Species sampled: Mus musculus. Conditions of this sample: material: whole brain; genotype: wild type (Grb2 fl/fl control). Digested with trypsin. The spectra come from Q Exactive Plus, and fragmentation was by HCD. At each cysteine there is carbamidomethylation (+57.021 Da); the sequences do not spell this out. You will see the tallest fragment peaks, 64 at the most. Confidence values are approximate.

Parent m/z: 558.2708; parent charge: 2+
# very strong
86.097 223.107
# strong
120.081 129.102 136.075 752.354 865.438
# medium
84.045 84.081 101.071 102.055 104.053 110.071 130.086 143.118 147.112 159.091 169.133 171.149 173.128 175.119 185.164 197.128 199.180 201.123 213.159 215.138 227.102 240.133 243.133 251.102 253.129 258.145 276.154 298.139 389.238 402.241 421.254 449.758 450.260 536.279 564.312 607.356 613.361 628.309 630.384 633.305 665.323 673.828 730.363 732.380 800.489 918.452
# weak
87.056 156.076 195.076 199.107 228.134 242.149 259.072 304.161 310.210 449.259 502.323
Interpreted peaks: 86.097 (L/I immonium); 223.107 (a2); 136.075 (Y immonium); 752.354 (y6); 865.438 (y7); 120.081 (F immonium); 251.102 (b2); 175.119 (y1); 84.045 (E-H2O immonium); 173.128 (int. LS-CO); 102.055 (E immonium); 201.123 (int. LS); 421.254 (y3); 665.323 (y5); 536.279 (y4)
Ranked matches:
1. SYLSEDVFR (very high)
Formula: C50H74N12O17
Precursor mass error: -2.2 ppm
Matched intensity: 46%
Cleavages seen: 6 of 8
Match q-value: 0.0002
Protein match: Leucyl-cystinyl aminopeptidase (Lnpep, Q8C129)
Residues: 561-569
Taxon: Mus musculus
Measured neutral mass: 1114.527 Da
Residues the ladder does not order: S1-Y2, V7-F8